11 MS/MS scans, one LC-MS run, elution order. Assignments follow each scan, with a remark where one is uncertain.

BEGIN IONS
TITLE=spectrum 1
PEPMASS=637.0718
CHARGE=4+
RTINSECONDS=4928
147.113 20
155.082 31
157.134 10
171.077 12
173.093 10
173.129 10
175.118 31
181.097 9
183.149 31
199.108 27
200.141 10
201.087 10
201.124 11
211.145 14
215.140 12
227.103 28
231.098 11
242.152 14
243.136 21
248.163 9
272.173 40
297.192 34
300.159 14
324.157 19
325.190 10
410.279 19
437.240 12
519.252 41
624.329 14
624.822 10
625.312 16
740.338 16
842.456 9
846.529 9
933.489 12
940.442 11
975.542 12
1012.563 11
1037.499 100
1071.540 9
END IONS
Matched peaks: 175.118 y1 | 272.173 y2 | 625.312 y5 | 740.338 y6 | 940.442 y8 | 1037.499 y9 | 519.252 y9²⁺ | 624.329 y11²⁺ | 1071.540 b11 | 933.489 y17-NH3²⁺ | 297.192 PAK internal | 324.157 PEP internal | 410.279 PAKI internal | 437.240 IPEP internal
ID: GSSTEAEPAKIPEPIPTVDSHEPR selected as M+1 - 90%
Intensity explained: 50%
Bond coverage: 8 of 23
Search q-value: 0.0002

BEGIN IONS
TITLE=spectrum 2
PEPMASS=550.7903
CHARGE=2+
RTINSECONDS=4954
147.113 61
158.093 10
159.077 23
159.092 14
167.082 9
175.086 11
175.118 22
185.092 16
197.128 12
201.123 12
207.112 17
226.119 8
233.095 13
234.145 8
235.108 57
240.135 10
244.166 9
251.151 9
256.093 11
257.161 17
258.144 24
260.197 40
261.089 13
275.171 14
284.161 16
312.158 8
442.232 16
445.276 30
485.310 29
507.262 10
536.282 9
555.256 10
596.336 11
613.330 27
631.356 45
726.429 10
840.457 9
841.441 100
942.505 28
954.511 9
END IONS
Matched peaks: 147.113 y1 | 275.171 y2 | 445.276 y4 | 631.356 y5 | 942.505 y8 | 159.077 b2 | 256.093 b3 | 257.161 y2-H2O | 258.144 y2-NH3 | 312.158 D[-18.0106]TL internal | 159.092 imm. W
ID: SAD[-18.0106]TLWGIQK - 70%; or SADT[-18.0106]LWGIQK - 10%; or something else - 20%
The site of the modification is ambiguous.

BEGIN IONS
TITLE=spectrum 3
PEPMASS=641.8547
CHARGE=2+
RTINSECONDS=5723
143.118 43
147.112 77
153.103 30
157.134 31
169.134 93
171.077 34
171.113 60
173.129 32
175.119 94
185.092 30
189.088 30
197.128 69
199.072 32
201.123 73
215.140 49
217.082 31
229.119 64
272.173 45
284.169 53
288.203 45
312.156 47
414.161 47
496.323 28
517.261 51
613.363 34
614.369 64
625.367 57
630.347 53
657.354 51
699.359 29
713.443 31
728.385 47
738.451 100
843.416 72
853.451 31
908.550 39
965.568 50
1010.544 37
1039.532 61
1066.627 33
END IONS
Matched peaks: 147.112 y1 | 284.169 y2 | 496.323 y4 | 625.367 y5 | 738.451 y6 | 908.550 y8 | 965.568 y9 | 1066.627 y10 | 217.082 b2 | 199.072 b2-H2O | 414.161 b5-H2O | 189.088 a2
ID: ESTGGIIEVLHK - 99%
Precursor mass error: +1.5 ppm
Intensity explained: 29%
Bond coverage: 8 of 11
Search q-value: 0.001
Taxon: Rattus norvegicus

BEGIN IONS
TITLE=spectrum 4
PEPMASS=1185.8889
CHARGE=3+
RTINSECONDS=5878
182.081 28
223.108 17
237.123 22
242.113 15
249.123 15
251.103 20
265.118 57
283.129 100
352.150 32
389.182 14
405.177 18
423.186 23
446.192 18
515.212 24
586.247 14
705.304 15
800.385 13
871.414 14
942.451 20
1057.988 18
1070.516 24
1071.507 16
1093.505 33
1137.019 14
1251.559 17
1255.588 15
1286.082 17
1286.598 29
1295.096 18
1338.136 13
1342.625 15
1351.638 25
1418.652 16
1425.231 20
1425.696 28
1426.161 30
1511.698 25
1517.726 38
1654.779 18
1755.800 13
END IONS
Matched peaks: 182.081 y1 | 283.129 y2 | 446.192 y3 | 705.304 y6 | 800.385 b7 | 871.414 b8 | 942.451 b9 | 1070.516 b10 | 1255.588 b12 | 1418.652 b13 | 1517.726 b14 | 1654.779 b15 | 1755.800 b16 | 1057.988 b21²⁺ | 1093.505 b22²⁺ | 1137.019 b23²⁺ | 1251.559 b25²⁺ | 1295.096 b26²⁺ | 1351.638 b27²⁺ | 265.118 y2-H2O | 515.212 y4-H2O | 586.247 y5-H2O | 1286.082 b26-H2O²⁺ | 1286.598 b26-NH3²⁺ | 1342.625 b27-H2O²⁺ | 223.108 SY-CO internal | 249.123 FT internal | 251.103 SY internal | 352.150 SYT internal | 423.186 TASY internal
ID: RAVANC[+57.0215]QAAQGQYVHTGSSGAASTQSLFTASYTY selected as M+2 - 99%
Intensity explained: 78%
Bond coverage: 19 of 33
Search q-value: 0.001
Taxon: Rattus norvegicus

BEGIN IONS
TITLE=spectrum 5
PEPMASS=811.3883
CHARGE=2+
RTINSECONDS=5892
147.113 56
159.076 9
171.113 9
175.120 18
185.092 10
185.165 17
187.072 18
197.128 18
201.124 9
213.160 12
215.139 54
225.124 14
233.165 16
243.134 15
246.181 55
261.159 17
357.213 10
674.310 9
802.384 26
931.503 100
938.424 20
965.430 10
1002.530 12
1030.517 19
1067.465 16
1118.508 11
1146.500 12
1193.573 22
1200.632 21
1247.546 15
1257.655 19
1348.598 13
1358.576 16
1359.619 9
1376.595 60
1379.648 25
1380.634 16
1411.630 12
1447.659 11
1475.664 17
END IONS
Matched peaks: nothing assigned
ID: unidentified

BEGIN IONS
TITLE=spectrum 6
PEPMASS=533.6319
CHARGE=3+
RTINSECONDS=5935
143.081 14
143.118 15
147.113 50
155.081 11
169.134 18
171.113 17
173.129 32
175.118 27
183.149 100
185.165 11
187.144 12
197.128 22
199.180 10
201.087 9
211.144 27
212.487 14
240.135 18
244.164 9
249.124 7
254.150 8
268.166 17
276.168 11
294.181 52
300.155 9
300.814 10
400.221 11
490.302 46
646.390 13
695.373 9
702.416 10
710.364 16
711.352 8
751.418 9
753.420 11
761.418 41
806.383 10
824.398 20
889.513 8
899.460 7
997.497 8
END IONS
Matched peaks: 147.113 y1 | 294.181 y2 | 197.128 y3²⁺ | 490.302 y4 | 646.390 y6 | 761.418 y7 | 889.513 y8 | 751.418 y14²⁺ | 211.144 b2 | 268.166 b3 | 276.168 y2-H2O | 183.149 a2 | 143.118 LG-CO internal | 171.113 LG internal | 201.087 EA internal | 254.150 GVP internal | 300.155 GLE internal | 400.221 KDGV internal
ID: PLGLEAEKDGVPVFK - 99%
Precursor mass error: +1.4 ppm
Intensity explained: 61%
Bond coverage: 10 of 14
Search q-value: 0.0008

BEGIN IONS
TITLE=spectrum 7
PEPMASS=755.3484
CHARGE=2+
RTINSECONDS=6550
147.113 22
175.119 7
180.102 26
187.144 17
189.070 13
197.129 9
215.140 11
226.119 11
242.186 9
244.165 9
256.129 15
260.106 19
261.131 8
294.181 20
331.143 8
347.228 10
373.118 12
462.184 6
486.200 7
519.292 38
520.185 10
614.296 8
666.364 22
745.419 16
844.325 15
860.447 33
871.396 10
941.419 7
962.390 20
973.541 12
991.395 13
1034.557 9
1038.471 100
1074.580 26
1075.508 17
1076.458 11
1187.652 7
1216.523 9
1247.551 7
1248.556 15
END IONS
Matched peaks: 147.113 y1 | 294.181 y2 | 519.292 y4 | 666.364 y5 | 941.419 y7 | 1038.471 y8 | 844.325 b7 | 991.395 b8 | 1216.523 b10 | 373.118 PC[+57.0215]D internal | 520.185 PC[+57.0215]DF internal
ID: C[+39.9949]SLKPC[+57.0215]DFPQFK - 70%; or something else - 30%

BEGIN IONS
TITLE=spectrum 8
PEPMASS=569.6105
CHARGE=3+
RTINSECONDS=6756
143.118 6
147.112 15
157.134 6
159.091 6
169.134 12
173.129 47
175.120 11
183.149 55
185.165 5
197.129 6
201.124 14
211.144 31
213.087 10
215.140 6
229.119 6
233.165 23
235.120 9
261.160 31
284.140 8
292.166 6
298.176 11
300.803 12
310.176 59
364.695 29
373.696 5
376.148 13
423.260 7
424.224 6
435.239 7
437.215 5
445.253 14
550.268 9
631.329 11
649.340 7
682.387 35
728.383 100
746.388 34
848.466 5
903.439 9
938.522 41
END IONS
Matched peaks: 175.120 y1 | 435.239 y3 | 550.268 y4 | 649.340 y5 | 746.388 y6 | 373.696 y6²⁺ | 631.329 y5-H2O | 682.387 y6-CH4SO | 728.383 y6-H2O | 364.695 y6-H2O²⁺
ID: GAEEMETVIPVDIM[+15.9949]R selected as M+1 - 80%; or something else - 20%

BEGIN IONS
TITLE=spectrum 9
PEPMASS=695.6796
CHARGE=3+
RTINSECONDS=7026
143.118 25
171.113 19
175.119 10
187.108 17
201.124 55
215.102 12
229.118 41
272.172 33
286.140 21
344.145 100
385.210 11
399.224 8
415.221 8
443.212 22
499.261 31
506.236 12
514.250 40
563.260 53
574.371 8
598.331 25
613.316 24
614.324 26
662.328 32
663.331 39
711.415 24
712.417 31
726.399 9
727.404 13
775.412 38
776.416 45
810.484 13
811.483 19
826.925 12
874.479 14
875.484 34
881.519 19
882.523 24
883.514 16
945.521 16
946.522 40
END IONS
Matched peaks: 175.119 y1 | 826.925 y14²⁺ | 171.113 b2 | 143.118 a2
ID: GITC[+57.0215]FLVDRDTEGFQIGR selected as M+1 - 35%; or RFDTTFLLC[+57.0215]C[+57.0215]LRETPR - 10%; or something else - 55%
Another sequence also explains some of the peaks.

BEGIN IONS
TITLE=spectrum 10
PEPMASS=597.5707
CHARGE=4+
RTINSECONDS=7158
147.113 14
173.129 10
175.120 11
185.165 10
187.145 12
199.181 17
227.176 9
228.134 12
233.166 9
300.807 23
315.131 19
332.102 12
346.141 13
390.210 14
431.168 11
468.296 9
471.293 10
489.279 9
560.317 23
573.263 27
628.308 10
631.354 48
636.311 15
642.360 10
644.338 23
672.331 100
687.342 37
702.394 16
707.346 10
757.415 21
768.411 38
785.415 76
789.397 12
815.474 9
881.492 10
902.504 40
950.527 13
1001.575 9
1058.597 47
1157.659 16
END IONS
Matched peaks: 147.113 y1 | 468.296 y4 | 631.354 y5 | 702.394 y6 | 815.474 y7 | 902.504 y8 | 1001.575 y9 | 1058.597 y10 | 1157.659 y11 | 573.263 b5 | 672.331 b6 | 785.415 b7 | 644.338 a6 | 757.415 a7 | 199.181 II-CO internal | 227.176 II internal | 228.134 IGG internal | 332.102 GGGC[+57.0215] internal
ID: DRAETVIIGGGC[+57.0215]VGVSLAYHLAK selected as M+1 - 99%
Intensity explained: 60%
Bond coverage: 12 of 22
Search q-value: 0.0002
Taxon: Rattus norvegicus

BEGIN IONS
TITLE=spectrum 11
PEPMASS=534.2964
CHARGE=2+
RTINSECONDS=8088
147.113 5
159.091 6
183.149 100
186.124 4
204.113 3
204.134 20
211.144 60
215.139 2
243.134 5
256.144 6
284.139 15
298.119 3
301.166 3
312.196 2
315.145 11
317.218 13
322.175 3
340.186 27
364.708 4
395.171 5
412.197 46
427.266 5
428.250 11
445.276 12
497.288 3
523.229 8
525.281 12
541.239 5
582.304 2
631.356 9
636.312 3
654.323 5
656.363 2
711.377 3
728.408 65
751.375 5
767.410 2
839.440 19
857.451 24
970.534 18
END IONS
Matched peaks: 147.113 y1 | 204.134 y2 | 317.218 y3 | 445.276 y4 | 631.356 y5 | 728.408 y6 | 364.708 y6²⁺ | 857.451 y7 | 970.534 y8 | 211.144 b2 | 340.186 b3 | 751.375 b6 | 186.124 y2-H2O | 427.266 y4-H2O | 428.250 y4-NH3 | 711.377 y6-NH3 | 839.440 y7-H2O | 322.175 b3-H2O | 183.149 a2 | 215.139 LE-CO internal | 243.134 LE internal | 256.144 PW-CO internal | 284.139 PW internal | 315.145 WQ internal | 412.197 PWQ internal | 525.281 PWQI internal | 541.239 EPWQ internal | 582.304 PWQIG internal | 159.091 imm. W
ID: PLEPWQIGK - 99%
Precursor mass error: -2.7 ppm
Intensity explained: 93%
Bond coverage: 8 of 8
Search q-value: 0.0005
Taxon: Rattus norvegicus

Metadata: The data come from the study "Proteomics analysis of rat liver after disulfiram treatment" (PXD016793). Sampled organism(s): Rattus norvegicus. Proteolysis: trypsin. The fragmentation method was HCD, and the measurements were made on Q Exactive.